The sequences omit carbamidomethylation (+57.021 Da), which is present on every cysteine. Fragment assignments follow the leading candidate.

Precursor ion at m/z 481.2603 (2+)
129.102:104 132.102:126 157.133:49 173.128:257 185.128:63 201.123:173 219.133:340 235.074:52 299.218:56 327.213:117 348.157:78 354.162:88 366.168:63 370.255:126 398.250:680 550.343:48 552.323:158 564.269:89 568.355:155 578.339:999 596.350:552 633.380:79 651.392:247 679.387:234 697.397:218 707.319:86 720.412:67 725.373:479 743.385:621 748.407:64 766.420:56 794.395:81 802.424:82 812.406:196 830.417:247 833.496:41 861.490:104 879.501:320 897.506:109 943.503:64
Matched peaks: y(1) +L at 132.102, y(2) +S at 219.133, y(3) +M[Oxidation] at 366.168, y(5) +PT at 564.269, b(3) +RAV at 327.213, b(4) +A at 398.250, b(6) +PT at 596.350, b(7) +M[Oxidation] at 743.385, b(8) +S at 830.417, y(2)-H2O at 201.123, y(3)-H2O at 348.157, b(6)-H2O at 578.339, b(7)-CH4SO at 679.387, b(7)-H2O at 725.373, b(8)-CH4SO at 766.420, b(8)-H2O at 812.406, a(3) at 299.218, a(4) at 370.255, a(6) at 568.355, a(8) at 802.424, int M[Oxidation]S at 235.074
Peptide matches:
  RAVAPTM[Oxidation]SL (confidence 99%)
Elemental formula: C40H72N12O13S
Theoretical neutral mass: 960.5063 Da
Mass error: -0.2 ppm
Share of listed intensity explained: 71%

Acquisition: Recorded for this sample: organism: Homo sapiens infected with Mycobacterium bovis BCG; strain: THP-1; material: macrophage-like cells (PMA-differentiated); treatment: infection with BCG-GFP; extract: HLA class I-bound peptides (W6/32 immunoprecipitation); fraction: pooled odd HPLC fractions. The spectra come from peptides that were not subjected to protease digestion. Note that the instrument was Orbitrap Fusion Lumos.